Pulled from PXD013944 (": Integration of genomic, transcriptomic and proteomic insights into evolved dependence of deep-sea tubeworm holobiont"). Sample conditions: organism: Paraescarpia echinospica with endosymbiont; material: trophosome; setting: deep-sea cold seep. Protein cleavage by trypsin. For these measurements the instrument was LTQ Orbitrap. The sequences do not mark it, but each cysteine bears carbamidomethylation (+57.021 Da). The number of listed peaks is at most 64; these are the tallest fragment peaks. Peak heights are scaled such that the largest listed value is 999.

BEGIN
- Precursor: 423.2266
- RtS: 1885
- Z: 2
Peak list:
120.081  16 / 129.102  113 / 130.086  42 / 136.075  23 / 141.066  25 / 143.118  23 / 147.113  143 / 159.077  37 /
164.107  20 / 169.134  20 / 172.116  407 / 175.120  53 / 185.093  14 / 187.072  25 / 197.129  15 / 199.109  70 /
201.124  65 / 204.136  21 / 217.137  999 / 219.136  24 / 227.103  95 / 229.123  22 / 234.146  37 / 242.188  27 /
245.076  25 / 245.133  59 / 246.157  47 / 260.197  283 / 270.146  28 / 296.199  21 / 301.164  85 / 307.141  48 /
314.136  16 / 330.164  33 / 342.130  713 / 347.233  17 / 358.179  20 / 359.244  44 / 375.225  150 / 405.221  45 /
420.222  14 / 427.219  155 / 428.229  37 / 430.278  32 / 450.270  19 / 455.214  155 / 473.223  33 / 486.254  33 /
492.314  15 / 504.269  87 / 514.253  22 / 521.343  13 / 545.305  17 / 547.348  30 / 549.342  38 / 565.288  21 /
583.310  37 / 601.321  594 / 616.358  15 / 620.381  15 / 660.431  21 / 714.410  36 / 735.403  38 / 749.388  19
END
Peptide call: MLPEDLK, probability 0.99
PTMs: none; Formula: C37H64N8O12S; Error: +2.6 ppm; Measured neutral mass: 844.439 Da
Assignments:
217.137  a(2)
342.130  internal PED
601.321  y(5)
260.197  y(2)
455.214  internal LPED
375.225  y(3)
147.113  y(1)
129.102  y(1)-H2O
227.103  internal PE
504.269  y(4)
301.164  y(5) 2+
199.109  internal PE-CO
245.133  b(2)
130.086  y(1)-NH3
583.310  y(5)-H2O
714.410  y(6)
486.254  y(4)-H2O
242.188  y(2)-H2O
245.076  internal ED